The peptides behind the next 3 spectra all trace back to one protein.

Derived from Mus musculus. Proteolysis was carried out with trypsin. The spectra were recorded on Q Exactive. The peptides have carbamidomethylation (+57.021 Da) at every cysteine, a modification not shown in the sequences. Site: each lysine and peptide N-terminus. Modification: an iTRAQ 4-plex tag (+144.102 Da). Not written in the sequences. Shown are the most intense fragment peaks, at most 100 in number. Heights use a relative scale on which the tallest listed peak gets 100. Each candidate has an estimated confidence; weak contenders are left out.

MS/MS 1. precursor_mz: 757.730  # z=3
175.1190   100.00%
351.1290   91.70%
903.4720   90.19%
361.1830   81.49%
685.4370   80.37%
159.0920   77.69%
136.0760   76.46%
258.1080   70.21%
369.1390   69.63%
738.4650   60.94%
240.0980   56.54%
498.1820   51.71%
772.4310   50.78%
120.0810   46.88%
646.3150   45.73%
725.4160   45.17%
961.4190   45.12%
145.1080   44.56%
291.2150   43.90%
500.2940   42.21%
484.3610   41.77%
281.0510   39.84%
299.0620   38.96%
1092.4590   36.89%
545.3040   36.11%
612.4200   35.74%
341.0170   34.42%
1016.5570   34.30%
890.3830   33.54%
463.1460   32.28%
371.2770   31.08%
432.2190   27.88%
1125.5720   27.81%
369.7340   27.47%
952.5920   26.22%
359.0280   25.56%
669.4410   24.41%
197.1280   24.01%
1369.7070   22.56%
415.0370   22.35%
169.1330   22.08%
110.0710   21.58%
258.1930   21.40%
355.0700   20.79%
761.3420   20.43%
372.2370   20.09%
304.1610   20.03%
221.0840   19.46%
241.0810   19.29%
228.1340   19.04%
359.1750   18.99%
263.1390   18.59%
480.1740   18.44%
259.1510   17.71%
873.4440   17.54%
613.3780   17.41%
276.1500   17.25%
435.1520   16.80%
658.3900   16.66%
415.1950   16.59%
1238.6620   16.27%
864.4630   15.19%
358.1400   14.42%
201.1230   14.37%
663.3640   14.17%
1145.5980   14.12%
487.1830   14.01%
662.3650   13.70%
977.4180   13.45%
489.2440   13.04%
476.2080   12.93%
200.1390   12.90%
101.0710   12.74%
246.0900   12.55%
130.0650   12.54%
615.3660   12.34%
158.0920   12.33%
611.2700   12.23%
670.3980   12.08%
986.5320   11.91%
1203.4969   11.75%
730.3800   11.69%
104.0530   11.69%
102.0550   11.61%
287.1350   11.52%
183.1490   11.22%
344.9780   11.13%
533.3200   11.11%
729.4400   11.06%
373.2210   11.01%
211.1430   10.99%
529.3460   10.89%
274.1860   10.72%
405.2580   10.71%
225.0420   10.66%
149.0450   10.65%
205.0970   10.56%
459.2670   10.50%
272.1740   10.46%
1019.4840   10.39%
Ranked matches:
1) IILQGSPVVQMAEDAVDGER (99%)
Peak identities: [(101.0710, "immonium Q"), (102.0550, "immonium E"), (104.0530, "immonium M"), (145.1080, "whole tag"), (158.0920, "y1-NH3"), (175.1190, "y1"), (258.1930, "b1"), (287.1350, "y2-NH3"), (304.1610, "y2"), (359.1750, "internal VQM"), (361.1830, "y3"), (371.2770, "b2"), (476.2080, "y4"), (484.3610, "b3"), (612.4200, "b4"), (646.3150, "y6"), (669.4410, "b5"), (738.4650, "b6-H2O"), (761.3420, "y7"), (890.3830, "y8"), (952.5920, "b8"), (961.4190, "y9"), (1092.4590, "y10"), (1203.4969, "y11-NH3")]

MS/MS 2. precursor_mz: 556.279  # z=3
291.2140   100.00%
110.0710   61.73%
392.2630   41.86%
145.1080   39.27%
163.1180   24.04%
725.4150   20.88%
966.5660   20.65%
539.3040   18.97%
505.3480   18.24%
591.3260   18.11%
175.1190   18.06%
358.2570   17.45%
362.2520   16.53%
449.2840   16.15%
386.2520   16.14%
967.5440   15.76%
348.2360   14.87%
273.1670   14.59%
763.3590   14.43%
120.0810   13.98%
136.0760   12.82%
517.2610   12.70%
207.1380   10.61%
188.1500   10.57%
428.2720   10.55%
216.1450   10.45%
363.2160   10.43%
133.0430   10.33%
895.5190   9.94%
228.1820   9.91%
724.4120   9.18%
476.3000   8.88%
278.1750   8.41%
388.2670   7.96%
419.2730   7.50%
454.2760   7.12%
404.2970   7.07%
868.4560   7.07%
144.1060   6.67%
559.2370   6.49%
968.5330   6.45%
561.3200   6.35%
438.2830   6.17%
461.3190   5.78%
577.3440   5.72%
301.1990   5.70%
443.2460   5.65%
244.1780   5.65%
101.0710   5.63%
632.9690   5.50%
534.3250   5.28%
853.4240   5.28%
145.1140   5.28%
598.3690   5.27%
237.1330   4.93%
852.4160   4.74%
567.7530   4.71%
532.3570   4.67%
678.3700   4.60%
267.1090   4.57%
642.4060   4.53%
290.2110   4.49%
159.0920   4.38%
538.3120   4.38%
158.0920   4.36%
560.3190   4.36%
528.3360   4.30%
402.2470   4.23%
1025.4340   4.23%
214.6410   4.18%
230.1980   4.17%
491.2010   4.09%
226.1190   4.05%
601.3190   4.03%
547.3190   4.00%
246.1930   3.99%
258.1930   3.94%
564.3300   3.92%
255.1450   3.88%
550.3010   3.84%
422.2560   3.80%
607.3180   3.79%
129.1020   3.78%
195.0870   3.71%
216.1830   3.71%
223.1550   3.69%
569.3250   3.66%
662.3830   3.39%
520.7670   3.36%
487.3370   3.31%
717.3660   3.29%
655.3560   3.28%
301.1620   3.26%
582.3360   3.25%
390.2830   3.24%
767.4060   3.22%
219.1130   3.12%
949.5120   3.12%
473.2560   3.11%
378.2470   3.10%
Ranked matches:
1) AFIDCCNHITK (99%)
Peak identities: [(110.0710, "immonium H"), (120.0810, "immonium F"), (133.0430, "immonium C(cam)"), (145.1080, "whole tag"), (188.1500, "a1"), (216.1450, "b1"), (291.2140, "y1"), (363.2160, "b2"), (392.2630, "y2"), (476.3000, "b3"), (487.3370, "y3-H2O"), (505.3480, "y3"), (591.3260, "b4"), (642.4060, "y4"), (1025.4340, "b7")]

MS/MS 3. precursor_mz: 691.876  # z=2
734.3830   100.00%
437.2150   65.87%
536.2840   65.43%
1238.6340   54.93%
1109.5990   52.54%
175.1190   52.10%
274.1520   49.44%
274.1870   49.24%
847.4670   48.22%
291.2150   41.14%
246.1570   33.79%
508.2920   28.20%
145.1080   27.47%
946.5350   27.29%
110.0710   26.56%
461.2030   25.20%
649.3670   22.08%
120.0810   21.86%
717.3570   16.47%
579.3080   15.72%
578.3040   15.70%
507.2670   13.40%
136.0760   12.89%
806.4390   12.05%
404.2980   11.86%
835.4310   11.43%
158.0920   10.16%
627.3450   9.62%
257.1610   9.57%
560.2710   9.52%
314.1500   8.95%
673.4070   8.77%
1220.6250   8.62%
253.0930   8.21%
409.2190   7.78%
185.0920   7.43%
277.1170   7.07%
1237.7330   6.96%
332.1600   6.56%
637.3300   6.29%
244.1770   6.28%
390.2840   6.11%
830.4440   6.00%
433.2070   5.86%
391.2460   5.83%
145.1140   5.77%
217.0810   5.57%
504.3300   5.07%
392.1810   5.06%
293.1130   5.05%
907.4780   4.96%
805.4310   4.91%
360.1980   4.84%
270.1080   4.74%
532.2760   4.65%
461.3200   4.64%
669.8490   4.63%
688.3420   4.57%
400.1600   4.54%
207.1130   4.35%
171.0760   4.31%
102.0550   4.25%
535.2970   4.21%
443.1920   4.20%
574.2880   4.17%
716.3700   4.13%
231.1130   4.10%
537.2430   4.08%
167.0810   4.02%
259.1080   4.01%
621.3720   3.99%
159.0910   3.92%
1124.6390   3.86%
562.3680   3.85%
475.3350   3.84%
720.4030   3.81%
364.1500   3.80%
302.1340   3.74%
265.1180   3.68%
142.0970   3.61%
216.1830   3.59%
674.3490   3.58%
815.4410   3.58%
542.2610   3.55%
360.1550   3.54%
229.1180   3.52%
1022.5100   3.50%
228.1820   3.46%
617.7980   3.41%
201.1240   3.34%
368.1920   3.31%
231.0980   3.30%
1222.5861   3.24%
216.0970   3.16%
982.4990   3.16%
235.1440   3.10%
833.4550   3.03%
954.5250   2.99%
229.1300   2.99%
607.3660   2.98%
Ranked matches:
1) EYVLPSFEVR (99%)
Peak identities: [(102.0550, "immonium E"), (120.0810, "immonium F"), (136.0760, "immonium Y"), (145.1080, "whole tag"), (158.0920, "y1-NH3"), (167.0810, "internal PS-H2O"), (175.1190, "y1"), (185.0920, "internal PS"), (201.1240, "internal EV-CO"), (229.1180, "internal EV"), (246.1570, "a1"), (257.1610, "y2-NH3"), (259.1080, "internal FE-H2O"), (274.1520, "b1"), (274.1870, "y2"), (277.1170, "internal FE"), (314.1500, "internal PSF-H2O"), (332.1600, "internal PSF"), (364.1500, "internal SFE"), (409.2190, "a2"), (437.2150, "b2"), (461.2030, "internal PSFE"), (508.2920, "a3"), (536.2840, "b3"), (560.2710, "internal PSFEV"), (621.3720, "a4"), (637.3300, "y5"), (649.3670, "b4"), (716.3700, "y6-H2O"), (717.3570, "y6-NH3"), (734.3830, "y6"), (815.4410, "b6-H2O"), (830.4440, "y7-NH3"), (833.4550, "b6"), (847.4670, "y7"), (946.5350, "y8"), (1109.5990, "y9")]

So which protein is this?
Complement C3 (C3, P01027).